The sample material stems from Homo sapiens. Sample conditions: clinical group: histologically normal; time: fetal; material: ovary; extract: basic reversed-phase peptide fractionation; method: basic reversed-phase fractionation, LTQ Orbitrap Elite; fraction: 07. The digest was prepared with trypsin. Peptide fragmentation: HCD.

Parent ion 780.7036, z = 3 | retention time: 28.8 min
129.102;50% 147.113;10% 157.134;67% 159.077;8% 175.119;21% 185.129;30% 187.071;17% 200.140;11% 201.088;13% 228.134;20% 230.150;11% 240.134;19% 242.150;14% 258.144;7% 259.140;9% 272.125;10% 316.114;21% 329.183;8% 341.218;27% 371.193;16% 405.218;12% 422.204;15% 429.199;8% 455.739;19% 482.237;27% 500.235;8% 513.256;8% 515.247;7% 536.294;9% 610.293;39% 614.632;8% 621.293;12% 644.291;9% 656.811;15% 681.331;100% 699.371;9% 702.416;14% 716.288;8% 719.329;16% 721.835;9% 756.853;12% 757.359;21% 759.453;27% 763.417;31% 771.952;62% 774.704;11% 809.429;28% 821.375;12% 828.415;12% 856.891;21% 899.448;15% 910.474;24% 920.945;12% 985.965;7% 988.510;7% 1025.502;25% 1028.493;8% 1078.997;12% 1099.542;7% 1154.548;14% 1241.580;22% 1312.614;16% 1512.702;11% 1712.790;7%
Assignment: ALGEEKAEAEASEDTKAQSYGR, probability 99%
Modified residues: none | Elemental formula: C96H154N28O40 | Theoretical neutral mass: 2339.0877 Da | Intensity explained: 70% | Organism: Homo sapiens | Order not shown by the fragments: A1-L2, S19-G21
What each peak is: a2+ at 157.134, int. AS at 159.077, y1+ at 175.119, b2+ at 185.129, int. GE at 187.071, int. KA at 200.140, int. AE at 201.088, int. TK at 230.150, int. EK-H2O at 240.134, b3+ at 242.150, int. EK at 258.144, int. AEA at 272.125, int. GEE at 316.114, int. EKA at 329.183, b4+ at 371.193, y7++ at 405.218, int. LGEE at 429.199, y8++ at 455.739, y4+ at 482.237, b5+ at 500.235, y9++ at 513.256, y5+ at 610.293, y11++ at 621.293, y12++ at 656.811, y6+ at 681.331, b7+ at 699.371, y20+++ at 719.329, y14++ at 756.853, y14++ iso1 at 757.359, precursor-H2O+++ at 774.704, y7+ at 809.429, y15++ at 821.375, b8+ at 828.415, y16++ at 856.891, b9+ at 899.448, y8+ at 910.474, y17++ at 920.945, y9+ at 1025.502, b10+ at 1028.493, y10+ at 1154.548, y11+ at 1241.580, y12+ at 1312.614, y14+ at 1512.702, y16+ at 1712.790